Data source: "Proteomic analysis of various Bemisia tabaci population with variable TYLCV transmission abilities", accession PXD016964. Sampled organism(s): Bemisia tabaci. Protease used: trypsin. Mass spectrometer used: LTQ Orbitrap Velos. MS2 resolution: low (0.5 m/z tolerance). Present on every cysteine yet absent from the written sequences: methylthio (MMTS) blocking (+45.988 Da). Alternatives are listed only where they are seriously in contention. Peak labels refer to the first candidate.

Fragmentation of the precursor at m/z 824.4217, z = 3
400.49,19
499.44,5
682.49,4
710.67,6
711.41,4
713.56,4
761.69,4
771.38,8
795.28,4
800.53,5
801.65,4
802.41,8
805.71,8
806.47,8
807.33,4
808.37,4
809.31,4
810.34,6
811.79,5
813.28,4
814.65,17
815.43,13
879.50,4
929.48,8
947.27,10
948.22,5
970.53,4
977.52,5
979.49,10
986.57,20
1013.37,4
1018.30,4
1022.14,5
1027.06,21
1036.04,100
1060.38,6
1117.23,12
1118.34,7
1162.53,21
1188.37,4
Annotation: y4 = 400.49, y5 = 499.44, y7 = 713.56, y8 = 800.53, y9 = 929.48, b14(2+) = 771.38, b16(2+) = 879.50, b18(2+) = 986.57, b19(2+) = 1036.04, b22(2+) = 1162.53, b19-H2O(2+) = 1027.06
Ranking:
* ALHGESNVQEISYIESDVVPGVK with an M+1 precursor 90%
Mods: none | Intensity explained: 53% | Bonds covered: 6 of 22 | Protein match: Malate dehydrogenase (BEMITA_LOCUS7551, A0A7S5HG64) | Protein positions: 269-291 | Taxon: Bemisia tabaci